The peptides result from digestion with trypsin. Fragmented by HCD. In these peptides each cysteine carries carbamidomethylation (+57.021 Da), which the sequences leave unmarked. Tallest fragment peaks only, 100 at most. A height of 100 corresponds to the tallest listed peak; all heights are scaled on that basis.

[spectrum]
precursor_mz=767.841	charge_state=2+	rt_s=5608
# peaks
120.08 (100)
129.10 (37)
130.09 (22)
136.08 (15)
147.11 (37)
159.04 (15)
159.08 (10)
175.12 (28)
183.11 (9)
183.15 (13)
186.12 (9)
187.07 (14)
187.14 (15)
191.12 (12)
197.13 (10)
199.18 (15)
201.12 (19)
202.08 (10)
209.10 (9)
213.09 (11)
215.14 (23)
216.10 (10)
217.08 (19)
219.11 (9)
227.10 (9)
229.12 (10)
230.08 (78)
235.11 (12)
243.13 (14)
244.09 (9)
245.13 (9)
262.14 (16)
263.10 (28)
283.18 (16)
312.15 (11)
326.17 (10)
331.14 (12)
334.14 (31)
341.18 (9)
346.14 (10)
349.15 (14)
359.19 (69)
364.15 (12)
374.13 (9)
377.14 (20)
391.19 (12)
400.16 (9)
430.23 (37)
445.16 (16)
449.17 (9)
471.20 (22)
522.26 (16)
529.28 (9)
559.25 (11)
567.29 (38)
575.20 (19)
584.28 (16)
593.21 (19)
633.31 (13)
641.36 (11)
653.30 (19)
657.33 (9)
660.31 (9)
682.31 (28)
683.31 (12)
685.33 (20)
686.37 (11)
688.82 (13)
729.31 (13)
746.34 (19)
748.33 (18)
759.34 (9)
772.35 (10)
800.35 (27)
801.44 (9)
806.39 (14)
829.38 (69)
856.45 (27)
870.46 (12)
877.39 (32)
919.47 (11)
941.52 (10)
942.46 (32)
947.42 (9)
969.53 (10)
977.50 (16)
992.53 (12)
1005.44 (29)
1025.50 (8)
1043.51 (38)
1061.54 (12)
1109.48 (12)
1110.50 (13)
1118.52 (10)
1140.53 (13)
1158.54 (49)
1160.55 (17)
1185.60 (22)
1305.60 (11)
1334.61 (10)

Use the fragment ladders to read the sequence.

The neutral mass calculated from the precursor m/z 767.841 and charge 2+ is 1533.667 Da.

In the y series, reading runs from the C-terminus and begins at water plus a proton (19.018):
y1 147.11: +128.09 = K
y2 262.14: +115.03 = D
y3 359.19: +97.05 = P
y4 430.23: +71.04 = A
y5 567.29: +137.06 = H
y6 682.31: +115.02 = D
y7 829.38: +147.07 = F
y8 942.46: +113.08 = L/I
y9 1043.51: +101.05 = T
y10 1158.54: +115.03 = D
y11 1305.60: +147.06 = F
From the last y ion to the whole peptide (MH+): 229.07 = maybe D + N; order not shown

Here is the b series, read from the N-terminus and starting from a proton (1.007):
b1 159.04: +158.03 = D with the terminal +43.01
b2 230.08: +71.04 = A
b3 377.14: +147.06 = F
b5 593.21: +216.07 = maybe D + T, or E + S; order not shown

Peptide match (carb)-DAFDTLFDHAPDK; calc. mass 1533.674 Da. These steps cannot tell L from I.

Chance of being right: 99%
Fragment ions: y1 at 147.11 | y2 at 262.14 | y3 at 359.19 | y4 at 430.23 | y5 at 567.29 | y6 at 682.31 | y7 at 829.38 | y8 at 942.46 | y9 at 1043.51 | y9^2+ at 522.26 | y10 at 1158.54 | y11 at 1305.60 | y11^2+ at 653.30 | y12^2+ at 688.82 | b1 at 159.04 | b2 at 230.08 | b3 at 377.14 | b5 at 593.21 | y1-18 at 129.10 | y1-17 at 130.09 | y3-18 at 341.18 | y9-18 at 1025.50 | y10-18 at 1140.53 | b5-18 at 575.20 | a2 at 202.08 | a3 at 349.15 | prec-17^2+ at 759.34 | internal TL-28 at 187.14 | internal AF-28 at 191.12 | internal TL-18 at 197.13 | internal HA at 209.10 | internal PD at 213.09 | internal TL at 215.14 | internal DT at 217.08 | internal AF at 219.11 | internal FD-28 at 235.11 | internal FD at 263.10 | internal AFD at 334.14 | internal FDT-18 at 346.14 | internal FDT at 364.15 | internal FDH at 400.16 | internal FDHA at 471.20 | imm. F at 120.08